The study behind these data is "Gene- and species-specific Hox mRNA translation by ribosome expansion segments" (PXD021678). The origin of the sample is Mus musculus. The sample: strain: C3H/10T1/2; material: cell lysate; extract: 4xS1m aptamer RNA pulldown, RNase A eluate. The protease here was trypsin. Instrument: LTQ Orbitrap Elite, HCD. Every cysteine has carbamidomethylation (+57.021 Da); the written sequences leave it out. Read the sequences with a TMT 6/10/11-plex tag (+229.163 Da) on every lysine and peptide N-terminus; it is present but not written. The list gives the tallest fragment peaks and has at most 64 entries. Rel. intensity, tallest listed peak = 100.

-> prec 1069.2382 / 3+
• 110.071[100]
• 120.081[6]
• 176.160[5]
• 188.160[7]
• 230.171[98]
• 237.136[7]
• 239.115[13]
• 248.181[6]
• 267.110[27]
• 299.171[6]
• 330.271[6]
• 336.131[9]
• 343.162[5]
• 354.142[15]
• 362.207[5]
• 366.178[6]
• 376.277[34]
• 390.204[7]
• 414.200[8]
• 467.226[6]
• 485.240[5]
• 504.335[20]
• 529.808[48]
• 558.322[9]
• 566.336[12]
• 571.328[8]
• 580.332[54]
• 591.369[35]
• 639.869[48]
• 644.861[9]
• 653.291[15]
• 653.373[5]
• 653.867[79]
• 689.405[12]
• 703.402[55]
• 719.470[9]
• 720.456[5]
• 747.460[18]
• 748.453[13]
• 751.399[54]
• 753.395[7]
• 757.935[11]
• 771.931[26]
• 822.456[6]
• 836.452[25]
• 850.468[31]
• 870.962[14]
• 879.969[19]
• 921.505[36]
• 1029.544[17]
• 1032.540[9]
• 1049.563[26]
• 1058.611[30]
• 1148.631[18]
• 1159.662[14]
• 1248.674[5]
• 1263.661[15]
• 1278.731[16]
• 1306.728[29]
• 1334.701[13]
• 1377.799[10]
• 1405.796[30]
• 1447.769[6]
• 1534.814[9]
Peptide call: CKPVN(deam)TFVHESLADVQAVCSQK
Certainty: 98%
Modifications: deamidation on N5
Formula: C131[13C]12H232N33[15N]3O42S2
Precursor error: +1.5 ppm
Bond coverage: 19 of 21
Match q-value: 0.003
Protein match: Ribonuclease pancreatic (RNASE1, P61823)
Residues: 66-87
Labelled peaks: 110.071: immonium H, 120.081: immonium F, 230.171: intact tag, 237.136: internal VH, 239.115: internal HE-CO, 267.110: internal HE, 299.171: internal VQA, 336.131: internal HES-H2O, 343.162: internal DVQ, 354.142: internal HES, 362.207: a1, 366.178: internal VHE, 376.277: y1, 390.204: b1, 414.200: internal ADVQ, 467.226: internal HESL, 504.335: y2, 529.808: b5^2, 571.328: b6-H2O^2, 580.332: b6^2, 591.369: y3, 644.861: b7-H2O^2, 653.867: b7^2, 703.402: b8^2, 719.470: a2, 747.460: b2, 751.399: y4, 771.931: b9^2, 836.452: b10^2, 850.468: y5, 870.962: b11-H2O^2, 879.969: b11^2, 921.505: y6, 1029.544: b14^2, 1032.540: y7-NH3, 1049.563: y7, 1058.611: b5, 1148.631: y8, 1159.662: b6, 1263.661: y9, 1278.731: a7, 1306.728: b7, 1334.701: y10, 1377.799: a8, 1405.796: b8, 1447.769: y11, 1534.814: y12